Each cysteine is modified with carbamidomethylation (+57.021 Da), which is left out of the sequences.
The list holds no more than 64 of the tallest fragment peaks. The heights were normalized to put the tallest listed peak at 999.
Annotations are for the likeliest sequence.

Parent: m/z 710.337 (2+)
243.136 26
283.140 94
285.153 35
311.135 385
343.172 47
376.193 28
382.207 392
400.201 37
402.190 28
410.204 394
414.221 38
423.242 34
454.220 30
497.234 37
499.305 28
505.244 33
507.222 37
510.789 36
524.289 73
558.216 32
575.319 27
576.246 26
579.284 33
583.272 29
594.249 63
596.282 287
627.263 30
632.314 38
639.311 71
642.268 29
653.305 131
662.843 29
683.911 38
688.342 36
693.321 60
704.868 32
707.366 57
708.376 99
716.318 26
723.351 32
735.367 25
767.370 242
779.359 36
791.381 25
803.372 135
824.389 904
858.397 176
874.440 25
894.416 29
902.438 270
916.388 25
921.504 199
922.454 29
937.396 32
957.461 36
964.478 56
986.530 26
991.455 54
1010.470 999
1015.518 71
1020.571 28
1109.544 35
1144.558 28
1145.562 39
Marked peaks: {"y4": 524.289, "y5": 639.311, "y7": 767.370, "y8": 824.389, "y9": 1010.470, "y10": 1109.544, "b4": 311.135, "b5": 410.204, "b6": 596.282, "b7": 653.305, "y6-NH3": 693.321, "a4": 283.140, "a5": 382.207, "int. VWGG": 400.201}
Candidate: (-17.03)-QGAAVWGGADTFTR
P(correct): 99%
Modifications: cyclisation to pyroglutamate on the N-terminus | Chemical formula: C63H90N18O20 | Calculated mass: 1418.6579 Da | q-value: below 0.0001 | Order not shown by the fragments: Q1-A4, G8-A9, T11-R14

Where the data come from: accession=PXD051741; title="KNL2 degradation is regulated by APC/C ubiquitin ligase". Material from Arabidopsis thaliana was analysed. Sample conditions: extract: IgG bead affinity purification, in-gel tryptic digest. Digestion was done with trypsin. MS/MS acquired on maXis.